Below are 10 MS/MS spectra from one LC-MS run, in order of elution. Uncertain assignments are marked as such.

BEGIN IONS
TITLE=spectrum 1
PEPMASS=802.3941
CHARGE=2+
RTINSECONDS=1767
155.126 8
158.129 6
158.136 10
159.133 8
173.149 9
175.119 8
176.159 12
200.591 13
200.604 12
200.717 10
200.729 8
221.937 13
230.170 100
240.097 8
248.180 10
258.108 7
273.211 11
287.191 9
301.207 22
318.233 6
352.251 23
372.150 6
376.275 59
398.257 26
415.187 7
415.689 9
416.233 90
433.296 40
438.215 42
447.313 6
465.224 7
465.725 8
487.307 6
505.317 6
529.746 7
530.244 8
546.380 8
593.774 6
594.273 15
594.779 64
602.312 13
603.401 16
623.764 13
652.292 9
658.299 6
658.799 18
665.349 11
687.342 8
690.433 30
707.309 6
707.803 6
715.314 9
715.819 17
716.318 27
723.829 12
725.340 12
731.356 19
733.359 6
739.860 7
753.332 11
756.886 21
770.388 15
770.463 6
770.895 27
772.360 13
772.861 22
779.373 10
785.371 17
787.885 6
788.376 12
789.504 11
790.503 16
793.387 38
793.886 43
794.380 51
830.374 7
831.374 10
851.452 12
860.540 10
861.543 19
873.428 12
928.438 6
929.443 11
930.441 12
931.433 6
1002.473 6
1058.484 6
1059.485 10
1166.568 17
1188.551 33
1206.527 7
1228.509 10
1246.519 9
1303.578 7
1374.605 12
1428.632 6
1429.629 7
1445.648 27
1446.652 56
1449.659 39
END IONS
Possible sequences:
1. [TMT6plex]-ADWESVC[Carbamidomethyl]EK[TMT6plex], carrying a sodium ion in place of a proton (+21.982 Da) at an undetermined site	90%
Taxon: Oceanidesulfovibrio marinus
Peak assignments: 230.17 -> tag ion | 273.21 -> a1 | 301.21 -> b1 | 376.28 -> y1 | 416.23 -> b2 | 487.31 -> y2-H2O | 505.32 -> y2 | 594.78 -> y7++ | 602.31 -> b3 | 652.29 -> y8++ | 665.35 -> y3 | 725.34 -> a4 | 753.33 -> b4 | 793.39 -> precursor-H2O++ | 793.89 -> precursor-NH3++ | 851.45 -> y5 | 1002.47 -> y6 | 1188.55 -> y7 | 1228.51 -> b8 | 1303.58 -> y8

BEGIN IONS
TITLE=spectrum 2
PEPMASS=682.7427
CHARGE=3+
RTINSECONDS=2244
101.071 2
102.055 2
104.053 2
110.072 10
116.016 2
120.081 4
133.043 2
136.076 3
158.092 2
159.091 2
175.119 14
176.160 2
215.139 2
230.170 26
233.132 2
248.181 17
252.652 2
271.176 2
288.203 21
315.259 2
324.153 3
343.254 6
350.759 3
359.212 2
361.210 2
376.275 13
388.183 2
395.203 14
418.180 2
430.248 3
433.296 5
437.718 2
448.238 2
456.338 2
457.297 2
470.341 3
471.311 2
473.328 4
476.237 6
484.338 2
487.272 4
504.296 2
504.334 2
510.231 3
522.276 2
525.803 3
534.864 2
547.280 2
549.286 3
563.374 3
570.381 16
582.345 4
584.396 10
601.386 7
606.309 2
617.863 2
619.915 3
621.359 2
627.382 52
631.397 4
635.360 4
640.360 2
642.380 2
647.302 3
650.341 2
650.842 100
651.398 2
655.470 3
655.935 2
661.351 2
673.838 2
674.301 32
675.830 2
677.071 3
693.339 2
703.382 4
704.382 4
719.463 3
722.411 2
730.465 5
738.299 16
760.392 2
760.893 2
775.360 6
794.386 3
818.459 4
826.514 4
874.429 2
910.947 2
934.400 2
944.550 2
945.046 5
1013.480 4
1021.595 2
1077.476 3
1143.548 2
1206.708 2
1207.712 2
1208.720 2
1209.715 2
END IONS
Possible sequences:
1. [TMT6plex]-IK[TMT6plex]PGITGLAQVN[Deamidated]GYR	90%
Calculated monoisotopic mass: 2045.2039 Da | Precursor error: +1.2 ppm | Taxon: Oceanidesulfovibrio marinus | Residues the ladder does not order: P3-I5, A9-Q10, G13-Y14
Peak assignments: 101.07 -> Imm-Q | 136.08 -> Imm-Y | 158.09 -> y1-NH3 | 175.12 -> y1 | 230.17 -> tag ion | 315.26 -> a1 | 343.25 -> b1 | 350.76 -> b2++ | 395.20 -> y3 | 484.34 -> b5++ | 510.23 -> y4 | 534.86 -> b6++ | 563.37 -> b7++ | 619.92 -> b8++ | 677.07 -> precursor-NH3+++ | 719.46 -> b10++ | 826.51 -> b12++

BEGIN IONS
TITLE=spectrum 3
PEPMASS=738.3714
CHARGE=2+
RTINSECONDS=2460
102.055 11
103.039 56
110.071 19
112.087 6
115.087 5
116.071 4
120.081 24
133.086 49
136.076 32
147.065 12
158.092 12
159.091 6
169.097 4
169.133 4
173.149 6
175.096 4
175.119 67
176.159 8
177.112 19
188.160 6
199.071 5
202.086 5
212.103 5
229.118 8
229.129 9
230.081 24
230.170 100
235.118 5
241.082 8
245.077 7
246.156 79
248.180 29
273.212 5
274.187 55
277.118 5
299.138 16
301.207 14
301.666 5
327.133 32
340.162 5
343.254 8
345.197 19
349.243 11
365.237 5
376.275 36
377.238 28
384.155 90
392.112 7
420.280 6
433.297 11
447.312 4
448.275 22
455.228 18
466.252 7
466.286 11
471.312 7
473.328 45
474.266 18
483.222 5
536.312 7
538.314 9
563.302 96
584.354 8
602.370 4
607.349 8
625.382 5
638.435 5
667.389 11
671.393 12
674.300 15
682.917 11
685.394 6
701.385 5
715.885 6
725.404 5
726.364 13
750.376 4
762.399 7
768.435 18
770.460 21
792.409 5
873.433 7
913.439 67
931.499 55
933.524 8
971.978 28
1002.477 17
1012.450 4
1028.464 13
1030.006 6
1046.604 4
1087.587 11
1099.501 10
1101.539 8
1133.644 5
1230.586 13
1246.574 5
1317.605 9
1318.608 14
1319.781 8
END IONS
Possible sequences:
1. [TMT6plex]-FAN[Deamidated]YFEVEAR	99%
Calculated monoisotopic mass: 1474.7295 Da | Precursor error: -0.9 ppm | Residues the ladder does not order: none
Peak assignments: 102.06 -> Imm-E | 112.09 -> Imm-R-NH3 | 120.08 -> Imm-F | 136.08 -> Imm-Y | 158.09 -> y1-NH3 | 175.12 -> y1 | 229.13 -> y2-NH3 | 230.17 -> tag ion | 246.16 -> y2 | 349.24 -> a1 | 377.24 -> b1 | 420.28 -> a2 | 448.28 -> b2 | 474.27 -> y4 | 563.30 -> b3 | 726.36 -> b4 | 750.38 -> y6 | 873.43 -> b5 | 913.44 -> y7 | 1002.48 -> b6 | 1028.46 -> y8 | 1099.50 -> y9 | 1101.54 -> b7 | 1230.59 -> b8

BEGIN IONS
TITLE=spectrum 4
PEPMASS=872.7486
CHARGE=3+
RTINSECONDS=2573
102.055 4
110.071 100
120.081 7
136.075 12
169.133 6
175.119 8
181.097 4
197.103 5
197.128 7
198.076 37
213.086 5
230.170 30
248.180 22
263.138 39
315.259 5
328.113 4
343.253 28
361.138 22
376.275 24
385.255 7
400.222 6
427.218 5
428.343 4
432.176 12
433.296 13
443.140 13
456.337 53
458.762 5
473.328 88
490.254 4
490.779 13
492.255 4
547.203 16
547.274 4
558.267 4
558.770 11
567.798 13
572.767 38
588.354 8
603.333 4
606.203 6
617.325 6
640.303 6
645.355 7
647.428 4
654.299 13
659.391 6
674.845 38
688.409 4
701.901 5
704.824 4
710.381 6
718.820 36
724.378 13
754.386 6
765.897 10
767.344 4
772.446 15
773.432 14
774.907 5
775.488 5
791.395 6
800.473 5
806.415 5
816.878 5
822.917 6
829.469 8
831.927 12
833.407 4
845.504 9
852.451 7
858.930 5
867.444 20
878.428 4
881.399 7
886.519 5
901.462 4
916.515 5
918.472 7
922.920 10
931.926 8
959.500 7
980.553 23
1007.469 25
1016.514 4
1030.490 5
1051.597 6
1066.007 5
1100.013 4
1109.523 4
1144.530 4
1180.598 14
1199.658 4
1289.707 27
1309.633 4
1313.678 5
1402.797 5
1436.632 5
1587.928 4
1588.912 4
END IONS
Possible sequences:
1. [TMT6plex]-MEGPFSEHYEPVETPVASHPF	99%
Calculated monoisotopic mass: 2615.2205 Da | Precursor error: +1.3 ppm | Taxon: Oceanidesulfovibrio marinus | Residues the ladder does not order: M1-E2, P4-F5, P15-V16, A17-H19, P20-F21
Peak assignments: 102.06 -> Imm-E | 110.07 -> Imm-H | 120.08 -> Imm-F | 136.08 -> Imm-Y | 230.17 -> tag ion | 263.14 -> y2 | 427.22 -> int(PVET) | 490.25 -> b2 | 492.26 -> int(PVASH) | 547.27 -> b3 | 558.27 -> y5 | 572.77 -> b8++ | 654.30 -> b9++ | 718.82 -> b10++ | 754.39 -> y7 | 767.34 -> b11++ | 791.40 -> b5 | 816.88 -> b12++ | 878.43 -> b6 | 881.40 -> b13++ | 922.92 -> b14-H2O++ | 931.93 -> b14++ | 1007.47 -> b7 | 1100.01 -> b18-H2O++ | 1144.53 -> b8 | 1180.60 -> y11 | 1309.63 -> y12 | 1436.63 -> b10

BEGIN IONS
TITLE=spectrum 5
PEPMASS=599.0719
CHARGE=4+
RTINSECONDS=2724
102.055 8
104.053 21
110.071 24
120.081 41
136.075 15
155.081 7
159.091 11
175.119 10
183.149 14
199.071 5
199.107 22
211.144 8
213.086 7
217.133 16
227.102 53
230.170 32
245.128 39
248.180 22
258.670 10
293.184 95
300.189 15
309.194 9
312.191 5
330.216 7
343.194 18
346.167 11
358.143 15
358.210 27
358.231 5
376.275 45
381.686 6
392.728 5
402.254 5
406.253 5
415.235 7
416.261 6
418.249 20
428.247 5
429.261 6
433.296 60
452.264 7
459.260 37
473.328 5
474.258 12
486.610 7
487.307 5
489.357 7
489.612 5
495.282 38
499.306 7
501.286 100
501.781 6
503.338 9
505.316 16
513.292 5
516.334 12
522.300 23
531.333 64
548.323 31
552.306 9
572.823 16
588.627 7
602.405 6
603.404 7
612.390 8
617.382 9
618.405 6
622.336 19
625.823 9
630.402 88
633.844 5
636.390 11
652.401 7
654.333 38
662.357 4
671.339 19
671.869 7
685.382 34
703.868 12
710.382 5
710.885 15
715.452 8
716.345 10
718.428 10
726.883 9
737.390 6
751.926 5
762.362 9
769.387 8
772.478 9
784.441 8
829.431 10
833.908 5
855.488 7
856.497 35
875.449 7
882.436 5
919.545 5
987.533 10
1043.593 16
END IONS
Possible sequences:
1. [TMT6plex]-STIVPEMVGM[Oxidation]TFAVHN[Deamidated]GK[TMT6plex]	99%
Calculated monoisotopic mass: 2392.2536 Da | Precursor error: +2.0 ppm | Taxon: Oceanidesulfovibrio marinus | Residues the ladder does not order: S1-T2
Peak assignments: 102.06 -> Imm-E | 104.05 -> Imm-M | 110.07 -> Imm-H | 120.08 -> Imm-F | 230.17 -> tag ion | 343.19 -> y4++ | 358.14 -> int(PEM) | 376.28 -> y1 | 392.73 -> y5++ | 418.25 -> b2 | 428.25 -> y6++ | 433.30 -> y2 | 501.78 -> y7++ | 503.34 -> a3 | 531.33 -> b3 | 548.32 -> y3 | 552.31 -> y8++ | 588.63 -> y14+++ | 602.41 -> a4 | 612.39 -> b4-H2O | 622.34 -> y10-CH4SO++ | 625.82 -> y9++ | 630.40 -> b4 | 654.33 -> y10++ | 671.87 -> y11-CH4SO++ | 685.38 -> y4 | 703.87 -> y11++ | 737.39 -> y12-CH4SO++ | 769.39 -> y12++ | 833.91 -> y13++ | 855.49 -> y6 | 856.50 -> b6 | 882.44 -> y14++ | 987.53 -> b7

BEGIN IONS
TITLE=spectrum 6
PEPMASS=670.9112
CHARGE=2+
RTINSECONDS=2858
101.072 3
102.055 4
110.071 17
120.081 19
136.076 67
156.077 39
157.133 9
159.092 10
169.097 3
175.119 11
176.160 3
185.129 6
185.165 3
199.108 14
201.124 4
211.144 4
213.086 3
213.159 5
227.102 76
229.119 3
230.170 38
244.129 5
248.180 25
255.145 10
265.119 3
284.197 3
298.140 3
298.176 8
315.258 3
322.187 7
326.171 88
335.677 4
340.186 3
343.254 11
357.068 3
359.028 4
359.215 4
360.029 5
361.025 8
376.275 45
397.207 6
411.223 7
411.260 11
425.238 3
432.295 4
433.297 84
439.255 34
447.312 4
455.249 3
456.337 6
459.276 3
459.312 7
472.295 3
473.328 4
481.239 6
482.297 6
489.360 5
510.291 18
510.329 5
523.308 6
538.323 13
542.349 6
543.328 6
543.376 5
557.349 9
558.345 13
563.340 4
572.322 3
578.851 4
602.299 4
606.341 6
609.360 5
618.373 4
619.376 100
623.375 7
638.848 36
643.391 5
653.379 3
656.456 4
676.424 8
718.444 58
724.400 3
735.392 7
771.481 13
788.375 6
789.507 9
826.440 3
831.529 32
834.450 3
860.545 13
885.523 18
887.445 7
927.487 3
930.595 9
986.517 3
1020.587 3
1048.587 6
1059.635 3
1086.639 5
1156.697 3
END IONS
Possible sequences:
1. ALPEVIVWGK[TMT6plex]	99%
Calculated monoisotopic mass: 1339.8067 Da | Precursor error: +0.9 ppm | Residues the ladder does not order: A1-L2
Peak assignments: 102.06 -> Imm-E | 157.13 -> a2 | 159.09 -> Imm-W | 185.13 -> b2 | 230.17 -> tag ion | 326.17 -> int(PEV) | 340.19 -> int(LPE) | 376.28 -> y1 | 411.22 -> b4 | 433.30 -> y2 | 439.26 -> int(LPEV) | 482.30 -> a5 | 510.29 -> b5 | 538.32 -> int(PEVIV) | 578.85 -> y8++ | 619.38 -> y3 | 623.38 -> b6 | 718.44 -> y4 | 724.40 -> int(PEVIVW) | 831.53 -> y5 | 930.60 -> y6 | 1059.64 -> y7 | 1156.70 -> y8

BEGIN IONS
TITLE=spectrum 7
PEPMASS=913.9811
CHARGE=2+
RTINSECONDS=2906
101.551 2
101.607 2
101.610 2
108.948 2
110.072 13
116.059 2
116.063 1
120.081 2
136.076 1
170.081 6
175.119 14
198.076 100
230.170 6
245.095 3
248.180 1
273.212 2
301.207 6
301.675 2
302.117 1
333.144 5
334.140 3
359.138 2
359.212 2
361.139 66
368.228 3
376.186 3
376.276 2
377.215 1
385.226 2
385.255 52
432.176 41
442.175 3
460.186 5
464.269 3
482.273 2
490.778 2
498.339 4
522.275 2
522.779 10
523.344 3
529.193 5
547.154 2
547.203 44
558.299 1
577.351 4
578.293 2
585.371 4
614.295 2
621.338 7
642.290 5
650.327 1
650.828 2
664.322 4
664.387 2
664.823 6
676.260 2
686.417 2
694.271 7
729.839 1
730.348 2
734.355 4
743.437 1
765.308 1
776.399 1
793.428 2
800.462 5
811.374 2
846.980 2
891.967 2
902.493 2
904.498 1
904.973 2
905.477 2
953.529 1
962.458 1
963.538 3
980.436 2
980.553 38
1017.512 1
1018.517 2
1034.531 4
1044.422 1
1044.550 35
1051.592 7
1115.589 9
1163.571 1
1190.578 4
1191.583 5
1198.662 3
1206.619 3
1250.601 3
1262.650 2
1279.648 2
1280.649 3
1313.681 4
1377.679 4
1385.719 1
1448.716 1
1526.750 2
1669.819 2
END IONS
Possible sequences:
1. [TMT6plex]-AYLSEGIQDMLTTR	90%
Calculated monoisotopic mass: 1825.9447 Da | Precursor error: +1.6 ppm | Residues the ladder does not order: G6-I7, Q8-D9, M10-L11
Peak assignments: 136.08 -> Imm-Y | 175.12 -> y1 | 230.17 -> tag ion | 273.21 -> a1 | 301.21 -> b1 | 377.22 -> y3 | 464.27 -> b2 | 577.35 -> b3 | 621.34 -> y5 | 664.39 -> b4 | 793.43 -> b5 | 904.97 -> precursor-H2O++ | 905.48 -> precursor-H2O++ isotope | 963.54 -> b7 | 1017.51 -> y9-NH3 | 1034.53 -> y9 | 1163.57 -> y10 | 1206.62 -> b9 | 1250.60 -> y11 | 1526.75 -> y13

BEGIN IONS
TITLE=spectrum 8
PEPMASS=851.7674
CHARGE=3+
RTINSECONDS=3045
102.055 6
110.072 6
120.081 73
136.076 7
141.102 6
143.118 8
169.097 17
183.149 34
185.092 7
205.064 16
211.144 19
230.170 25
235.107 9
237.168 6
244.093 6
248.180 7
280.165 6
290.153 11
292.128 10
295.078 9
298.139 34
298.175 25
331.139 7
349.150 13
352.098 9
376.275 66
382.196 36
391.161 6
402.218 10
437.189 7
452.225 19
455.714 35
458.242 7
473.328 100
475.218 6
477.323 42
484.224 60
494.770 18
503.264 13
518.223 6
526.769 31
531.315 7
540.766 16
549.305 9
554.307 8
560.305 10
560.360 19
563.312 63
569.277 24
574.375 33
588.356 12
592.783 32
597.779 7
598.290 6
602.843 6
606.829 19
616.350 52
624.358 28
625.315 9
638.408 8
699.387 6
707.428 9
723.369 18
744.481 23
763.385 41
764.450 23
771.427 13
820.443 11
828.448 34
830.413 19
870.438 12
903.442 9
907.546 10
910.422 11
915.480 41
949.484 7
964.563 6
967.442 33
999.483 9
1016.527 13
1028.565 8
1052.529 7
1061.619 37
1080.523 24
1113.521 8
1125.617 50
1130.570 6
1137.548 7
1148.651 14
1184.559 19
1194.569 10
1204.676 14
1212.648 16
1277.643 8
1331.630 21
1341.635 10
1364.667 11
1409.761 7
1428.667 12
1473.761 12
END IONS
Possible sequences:
1. [TMT6plex]-GDTIMM[Dioxidation]GIGGFSPLSGFM[Oxidation]TK[TMT6plex]	55%
2. [TMT6plex]-GDTIM[Dioxidation]MGIGGFSPLSGFM[Oxidation]TK[TMT6plex]	35%
Taxon: Oceanidesulfovibrio marinus
Peak assignments for the leading candidate: 120.08 -> Imm-F | 230.17 -> tag ion | 280.17 -> int(SPL-H2O) | 292.13 -> int(GFS) | 298.18 -> int(SPL) | 349.15 -> int(GGFS) | 352.10 -> int(MM[Dioxidation]G) | 376.28 -> y1 | 402.22 -> b2 | 458.24 -> y6++ | 477.32 -> y2 | 503.26 -> b3 | 531.32 -> y8-CH4SO++ | 554.31 -> y8-H2O++ | 560.36 -> y3-CH4SO | 563.31 -> y8++ | 588.36 -> a4 | 606.83 -> y9++ | 616.35 -> b4 | 624.36 -> y3 | 707.43 -> y4-CH4SO | 764.45 -> y5-CH4SO | 771.43 -> y4 | 828.45 -> y5 | 910.42 -> b6 | 915.48 -> y6 | 964.56 -> y7-CH4SO | 967.44 -> b7 | 1028.57 -> y7 | 1052.53 -> a8 | 1061.62 -> y8-CH4SO | 1080.52 -> b8 | 1125.62 -> y8 | 1137.55 -> b9 | 1148.65 -> y9-CH4SO | 1194.57 -> b10 | 1212.65 -> y9 | 1341.64 -> b11 | 1409.76 -> y12-CH4SO | 1428.67 -> b12 | 1473.76 -> y12

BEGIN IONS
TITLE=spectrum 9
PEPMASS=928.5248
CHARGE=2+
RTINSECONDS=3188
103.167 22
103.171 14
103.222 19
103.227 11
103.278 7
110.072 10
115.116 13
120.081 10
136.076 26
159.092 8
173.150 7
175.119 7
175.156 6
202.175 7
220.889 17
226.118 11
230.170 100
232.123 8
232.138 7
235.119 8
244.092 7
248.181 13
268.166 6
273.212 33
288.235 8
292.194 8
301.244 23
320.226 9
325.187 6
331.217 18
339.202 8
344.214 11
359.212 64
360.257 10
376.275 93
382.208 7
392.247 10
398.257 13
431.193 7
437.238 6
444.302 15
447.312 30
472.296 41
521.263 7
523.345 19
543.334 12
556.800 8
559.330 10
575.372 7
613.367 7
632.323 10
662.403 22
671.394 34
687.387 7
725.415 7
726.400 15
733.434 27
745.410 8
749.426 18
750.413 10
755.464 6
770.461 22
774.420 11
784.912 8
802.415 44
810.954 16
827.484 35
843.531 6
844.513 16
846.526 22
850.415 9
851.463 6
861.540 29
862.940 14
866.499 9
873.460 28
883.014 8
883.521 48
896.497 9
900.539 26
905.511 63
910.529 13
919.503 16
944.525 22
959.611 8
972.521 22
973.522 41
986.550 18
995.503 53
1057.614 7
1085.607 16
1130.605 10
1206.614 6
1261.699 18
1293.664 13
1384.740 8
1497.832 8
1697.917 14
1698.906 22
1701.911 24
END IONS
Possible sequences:
1. [TMT6plex]-EIC[Carbamidomethyl]LLDQPFIK[TMT6plex] and a sodium ion in place of a proton (+21.982 Da), position not fixed by the fragments	90%
Taxon: Oceanidesulfovibrio marinus
Peak assignments: 120.08 -> Imm-F | 230.17 -> tag ion | 331.22 -> a1 | 359.21 -> b1 | 376.28 -> y1 | 444.30 -> a2 | 472.30 -> b2 | 632.32 -> b3 | 745.41 -> b4 | 844.51 -> y5-NH3 | 861.54 -> y5 | 995.50 -> b6 | 1384.74 -> y9 | 1497.83 -> y10

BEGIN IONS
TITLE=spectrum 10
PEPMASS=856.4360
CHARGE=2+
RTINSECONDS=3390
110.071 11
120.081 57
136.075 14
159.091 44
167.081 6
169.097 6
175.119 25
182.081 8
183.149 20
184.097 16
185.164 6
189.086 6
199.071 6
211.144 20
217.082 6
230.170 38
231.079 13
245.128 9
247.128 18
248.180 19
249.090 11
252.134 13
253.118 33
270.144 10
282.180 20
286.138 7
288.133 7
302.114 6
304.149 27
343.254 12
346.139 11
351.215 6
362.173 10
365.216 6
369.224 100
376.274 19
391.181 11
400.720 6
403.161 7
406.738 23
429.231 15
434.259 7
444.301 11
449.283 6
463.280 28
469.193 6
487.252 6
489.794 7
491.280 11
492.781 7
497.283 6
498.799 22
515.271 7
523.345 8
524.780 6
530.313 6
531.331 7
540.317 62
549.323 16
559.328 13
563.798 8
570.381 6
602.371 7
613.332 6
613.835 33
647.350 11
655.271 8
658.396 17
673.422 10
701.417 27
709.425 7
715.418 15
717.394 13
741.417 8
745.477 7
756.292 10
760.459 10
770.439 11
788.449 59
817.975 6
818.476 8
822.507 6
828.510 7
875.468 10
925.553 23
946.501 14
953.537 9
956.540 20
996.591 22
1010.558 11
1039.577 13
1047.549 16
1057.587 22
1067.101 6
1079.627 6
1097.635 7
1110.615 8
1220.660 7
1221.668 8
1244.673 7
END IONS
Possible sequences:
1. [TMT6plex]-GFGPLSPATWN[Deamidated]TFS	85%
2. none of these	15%
Calculated monoisotopic mass: 1710.8456 Da | Precursor error: +6.9 ppm | Taxon: Oceanidesulfovibrio marinus | Residues the ladder does not order: G1-F2, P4-L5, P7-A8, N11-T12, F13-S14
Peak assignments: 120.08 -> Imm-F | 159.09 -> Imm-W | 230.17 -> tag ion | 252.13 -> int(PAT-H2O) | 253.12 -> y2 | 270.14 -> int(PAT) | 403.16 -> int(TWN[Deamidated]) | 434.26 -> b2 | 469.19 -> y4 | 491.28 -> b3 | 655.27 -> y5 | 673.42 -> a5 | 701.42 -> b5 | 760.46 -> a6 | 770.44 -> b6-H2O | 788.45 -> b6 | 956.54 -> b8 | 1039.58 -> b9-H2O | 1057.59 -> b9

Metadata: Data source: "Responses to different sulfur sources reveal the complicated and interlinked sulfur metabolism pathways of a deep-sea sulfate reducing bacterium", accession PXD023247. The sample was taken from Oceanidesulfovibrio marinus. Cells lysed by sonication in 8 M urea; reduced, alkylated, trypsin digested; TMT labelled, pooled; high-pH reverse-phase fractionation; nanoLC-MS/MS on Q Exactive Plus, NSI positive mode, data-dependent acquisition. Sample conditions: run type: fraction series; strain: CS1; material: cells. Peptides were produced with trypsin as the protease. Measured on Q Exactive Plus (HCD).